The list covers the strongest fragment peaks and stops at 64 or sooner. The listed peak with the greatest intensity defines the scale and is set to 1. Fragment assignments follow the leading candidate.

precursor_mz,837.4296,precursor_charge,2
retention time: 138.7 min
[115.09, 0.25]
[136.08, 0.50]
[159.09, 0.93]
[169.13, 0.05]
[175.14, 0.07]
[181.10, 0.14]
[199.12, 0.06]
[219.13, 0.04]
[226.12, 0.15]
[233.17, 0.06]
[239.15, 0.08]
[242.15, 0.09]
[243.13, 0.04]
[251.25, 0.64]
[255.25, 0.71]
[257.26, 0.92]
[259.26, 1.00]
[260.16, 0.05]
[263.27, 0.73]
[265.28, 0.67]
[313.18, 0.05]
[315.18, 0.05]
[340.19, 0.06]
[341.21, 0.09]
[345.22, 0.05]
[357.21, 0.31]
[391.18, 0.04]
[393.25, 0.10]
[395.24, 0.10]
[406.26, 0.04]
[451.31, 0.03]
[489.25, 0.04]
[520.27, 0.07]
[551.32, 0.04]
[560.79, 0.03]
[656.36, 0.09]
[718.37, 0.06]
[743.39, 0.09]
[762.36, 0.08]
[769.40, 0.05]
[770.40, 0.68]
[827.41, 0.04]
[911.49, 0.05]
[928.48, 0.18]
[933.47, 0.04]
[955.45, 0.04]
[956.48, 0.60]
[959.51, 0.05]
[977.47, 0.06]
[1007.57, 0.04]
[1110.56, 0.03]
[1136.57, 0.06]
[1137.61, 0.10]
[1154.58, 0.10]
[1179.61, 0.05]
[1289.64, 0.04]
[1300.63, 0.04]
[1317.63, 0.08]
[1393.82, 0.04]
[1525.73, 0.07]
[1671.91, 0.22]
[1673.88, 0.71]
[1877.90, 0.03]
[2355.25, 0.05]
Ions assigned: 136.08 imm. Y | 159.09 imm. W | 242.15 y2-18 | 243.13 y2-17 | 260.16 y2 | 340.19 y3-17 | 357.21 y3 | 406.26 b1 | 520.27 y4 | 551.32 b2-18 | 656.36 b3 | 718.37 y6 | 770.40 b4 | 928.48 a5 | 956.48 b5 | 1136.57 b7-18 | 1154.58 b7 | 1289.64 a8 | 1300.63 b8-17 | 1317.63 b8 | 1525.73 b10-17
Top hit: [+304.2071]-TYSNWPTYPQL
Conf.: 99%
Modifications: a TMTpro tag on the N-terminus | Elemental formula: C73[13C]7H113N15[15N]2O22 | Monoisotopic mass: 1672.8422 Da | Neutral mass: 1672.845 Da | Peptide ends: one end was not made by the enzyme | Residues whose order the peaks leave open: Y2-S3, P6-T7, Q10-L11

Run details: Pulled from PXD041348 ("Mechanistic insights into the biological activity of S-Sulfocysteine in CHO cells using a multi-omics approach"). The biological source of the sample is Cricetulus griseus. Sample conditions: run type: fraction series; strain: CHO-K1 GS; material: cells; extract: tryptic peptides, high pH reversed-phase fraction; fraction: fraction 3. The enzyme used for digestion was trypsin. Instrument = timsTOF Pro.